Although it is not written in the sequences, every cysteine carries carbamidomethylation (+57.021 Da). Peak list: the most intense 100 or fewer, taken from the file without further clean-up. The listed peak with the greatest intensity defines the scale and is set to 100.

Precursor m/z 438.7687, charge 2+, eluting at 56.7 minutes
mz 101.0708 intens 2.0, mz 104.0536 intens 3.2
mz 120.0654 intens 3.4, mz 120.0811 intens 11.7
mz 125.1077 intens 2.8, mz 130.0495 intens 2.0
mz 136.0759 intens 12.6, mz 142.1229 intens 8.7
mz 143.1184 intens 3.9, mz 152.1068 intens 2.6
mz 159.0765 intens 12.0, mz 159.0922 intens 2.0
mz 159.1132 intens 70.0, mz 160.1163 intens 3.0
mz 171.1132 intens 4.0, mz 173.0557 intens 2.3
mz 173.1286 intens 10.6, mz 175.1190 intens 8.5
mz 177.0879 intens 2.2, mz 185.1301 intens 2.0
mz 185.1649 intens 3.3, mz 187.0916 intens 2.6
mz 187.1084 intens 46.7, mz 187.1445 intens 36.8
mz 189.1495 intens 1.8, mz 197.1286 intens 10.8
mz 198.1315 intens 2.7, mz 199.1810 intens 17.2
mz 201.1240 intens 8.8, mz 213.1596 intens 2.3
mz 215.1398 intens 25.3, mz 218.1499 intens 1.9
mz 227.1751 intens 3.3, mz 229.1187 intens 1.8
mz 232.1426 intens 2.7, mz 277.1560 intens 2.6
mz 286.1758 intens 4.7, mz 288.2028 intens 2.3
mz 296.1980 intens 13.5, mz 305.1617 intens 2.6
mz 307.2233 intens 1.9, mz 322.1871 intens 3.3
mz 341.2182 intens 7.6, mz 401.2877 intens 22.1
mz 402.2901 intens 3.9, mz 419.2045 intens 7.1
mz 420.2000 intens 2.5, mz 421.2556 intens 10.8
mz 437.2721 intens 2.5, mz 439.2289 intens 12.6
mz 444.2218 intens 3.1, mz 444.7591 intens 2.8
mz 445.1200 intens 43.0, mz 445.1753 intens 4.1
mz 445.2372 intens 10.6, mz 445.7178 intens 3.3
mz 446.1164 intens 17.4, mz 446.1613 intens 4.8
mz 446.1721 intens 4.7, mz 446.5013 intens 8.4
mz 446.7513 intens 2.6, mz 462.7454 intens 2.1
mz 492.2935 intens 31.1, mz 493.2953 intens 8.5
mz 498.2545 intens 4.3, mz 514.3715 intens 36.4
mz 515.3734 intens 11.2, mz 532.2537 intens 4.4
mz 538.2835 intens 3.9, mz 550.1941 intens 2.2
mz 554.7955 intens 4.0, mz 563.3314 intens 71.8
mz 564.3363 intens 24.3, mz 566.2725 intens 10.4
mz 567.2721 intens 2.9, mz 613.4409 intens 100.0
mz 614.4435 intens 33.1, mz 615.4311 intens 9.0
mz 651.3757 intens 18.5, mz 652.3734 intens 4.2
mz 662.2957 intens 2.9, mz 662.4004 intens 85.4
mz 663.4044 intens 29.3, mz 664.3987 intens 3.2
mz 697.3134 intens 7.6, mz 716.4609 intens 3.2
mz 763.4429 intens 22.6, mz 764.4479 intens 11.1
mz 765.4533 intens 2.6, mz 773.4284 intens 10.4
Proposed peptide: LTVAAVFR (confident)
PTMs: none; Elemental formula: C41H69N11O10; Explained intensity: 38%; Precursor neutral mass: 875.523 Da; Specificity: one end was not made by the enzyme
Peak annotations: imm F = 120.0811, y1 = 175.1190, a2 = 187.1445, b2-H2O = 197.1286, b2-H2O iso1 = 198.1315, b2 = 215.1398, b3-H2O = 296.1980, y2-NH3 = 305.1617, y2 = 322.1871, VAAV internal = 341.2182, y3 = 421.2556, y4 = 492.2935, y4 iso1 = 493.2953, y5 = 563.3314, y5 iso1 = 564.3363, y6 = 662.4004, y6 iso1 = 663.4044, y7 = 763.4429, y7 iso1 = 764.4479, y7 iso2 = 765.4533

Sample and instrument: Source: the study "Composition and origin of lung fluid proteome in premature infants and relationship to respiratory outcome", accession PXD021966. In terms of species, the sample is from Homo sapiens. Enzymatic digestion was performed using trypsin. Instrument used: Q Exactive. Fragmentation used: HCD.